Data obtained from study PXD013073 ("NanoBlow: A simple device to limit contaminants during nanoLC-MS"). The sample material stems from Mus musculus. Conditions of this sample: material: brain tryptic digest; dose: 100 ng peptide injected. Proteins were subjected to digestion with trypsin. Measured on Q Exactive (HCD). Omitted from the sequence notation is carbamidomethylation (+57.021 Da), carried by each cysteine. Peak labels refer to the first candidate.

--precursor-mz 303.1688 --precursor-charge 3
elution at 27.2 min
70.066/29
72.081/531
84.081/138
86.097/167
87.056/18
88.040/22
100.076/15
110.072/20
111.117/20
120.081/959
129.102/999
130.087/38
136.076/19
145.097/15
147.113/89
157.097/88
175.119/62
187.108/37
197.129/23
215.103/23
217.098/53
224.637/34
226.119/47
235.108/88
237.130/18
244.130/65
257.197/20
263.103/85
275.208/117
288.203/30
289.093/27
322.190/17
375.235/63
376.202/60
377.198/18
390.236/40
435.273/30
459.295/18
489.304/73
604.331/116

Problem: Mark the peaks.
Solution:
  147.113 y1+ +K
  275.208 y2+ +K
  390.236 y3+ +D
  489.304 y4+ +V
  604.331 y5+ +D
  376.202 y6++ +F
  157.097 b2+ +GV
  130.087 y1-NH3+
  257.197 y2-H2O+
  187.108 y3-NH3++
  129.102 a2+
  215.103 int. DV
  235.108 int. FD-CO
  244.130 int. DK
  263.103 int. FD
  72.081 immonium V
  84.081 immonium K-NH3
  88.040 immonium D
  120.081 immonium F

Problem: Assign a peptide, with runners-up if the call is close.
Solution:
1. GVFDVDKK [secure]